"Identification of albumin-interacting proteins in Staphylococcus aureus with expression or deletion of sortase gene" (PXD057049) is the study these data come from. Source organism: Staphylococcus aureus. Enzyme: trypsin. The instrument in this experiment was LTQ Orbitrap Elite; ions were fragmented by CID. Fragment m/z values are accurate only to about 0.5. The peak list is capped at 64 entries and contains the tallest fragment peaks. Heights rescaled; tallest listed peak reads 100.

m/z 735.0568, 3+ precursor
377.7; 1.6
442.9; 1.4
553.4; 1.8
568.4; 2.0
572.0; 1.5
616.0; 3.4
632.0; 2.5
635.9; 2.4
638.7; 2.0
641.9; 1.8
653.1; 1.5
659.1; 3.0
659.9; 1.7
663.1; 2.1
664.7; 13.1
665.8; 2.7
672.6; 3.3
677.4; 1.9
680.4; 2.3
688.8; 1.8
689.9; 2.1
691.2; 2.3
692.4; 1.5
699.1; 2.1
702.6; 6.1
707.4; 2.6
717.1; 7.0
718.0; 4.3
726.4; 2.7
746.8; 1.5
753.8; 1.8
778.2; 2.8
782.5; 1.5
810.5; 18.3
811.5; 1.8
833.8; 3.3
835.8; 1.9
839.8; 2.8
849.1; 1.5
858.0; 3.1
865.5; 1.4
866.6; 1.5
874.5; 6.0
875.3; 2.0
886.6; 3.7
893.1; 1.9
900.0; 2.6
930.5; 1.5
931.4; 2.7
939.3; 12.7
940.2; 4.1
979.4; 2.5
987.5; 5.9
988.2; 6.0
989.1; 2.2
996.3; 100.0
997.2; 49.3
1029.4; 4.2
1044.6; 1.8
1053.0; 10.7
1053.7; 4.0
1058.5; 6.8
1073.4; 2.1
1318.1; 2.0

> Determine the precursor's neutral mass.
2202.149 Da, calculated as (m/z − 1.00728) × 3.

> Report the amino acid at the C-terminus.
That is lysine (K).

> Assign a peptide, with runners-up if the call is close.
VINEEFEISKQFWGHLVK
Conf.: 0.99
Alternative assignments: none found

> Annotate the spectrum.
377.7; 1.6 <?>
442.9; 1.4 <?>
553.4; 1.8 <?>
568.4; 2.0 <?>
572.0; 1.5 <?>
616.0; 3.4 <?>
632.0; 2.5 <?>
635.9; 2.4 <?>
638.7; 2.0 <?>
641.9; 1.8 <?>
653.1; 1.5 <?>
659.1; 3.0 <?>
659.9; 1.7 <?>
663.1; 2.1 <?>
664.7; 13.1 <y16+++>
665.8; 2.7 <?>
672.6; 3.3 <?>
677.4; 1.9 <?>
680.4; 2.3 <?>
688.8; 1.8 <?>
689.9; 2.1 <?>
691.2; 2.3 <?>
692.4; 1.5 <?>
699.1; 2.1 <?>
702.6; 6.1 <?>
707.4; 2.6 <?>
717.1; 7.0 <?>
718.0; 4.3 <?>
726.4; 2.7 <?>
746.8; 1.5 <?>
753.8; 1.8 <?>
778.2; 2.8 <?>
782.5; 1.5 <?>
810.5; 18.3 <?>
811.5; 1.8 <?>
833.8; 3.3 <?>
835.8; 1.9 <?>
839.8; 2.8 <?>
849.1; 1.5 <?>
858.0; 3.1 <?>
865.5; 1.4 <?>
866.6; 1.5 <?>
874.5; 6.0 <y14++>
875.3; 2.0 <?>
886.6; 3.7 <y7>
893.1; 1.9 <?>
900.0; 2.6 <?>
930.5; 1.5 <?>
931.4; 2.7 <?>
939.3; 12.7 <y15++>
940.2; 4.1 <?>
979.4; 2.5 <b16++>
987.5; 5.9 <?>
988.2; 6.0 <?>
989.1; 2.2 <?>
996.3; 100.0 <y16++>
997.2; 49.3 <?>
1029.4; 4.2 <?>
1044.6; 1.8 <?>
1053.0; 10.7 <y17++>
1053.7; 4.0 <?>
1058.5; 6.8 <?>
1073.4; 2.1 <?>
1318.1; 2.0 <?>

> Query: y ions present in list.
y7, y14, y15, y16 and y17.

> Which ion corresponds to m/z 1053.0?
The peak at m/z 1053.0 is assigned to y17++, which represents the last 17 residues (INEEFEISKQFWGHLVK), charge 2+.

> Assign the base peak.
You are looking at y16++ at m/z 996.3, which corresponds to the last 16 residues (NEEFEISKQFWGHLVK), charge 2+.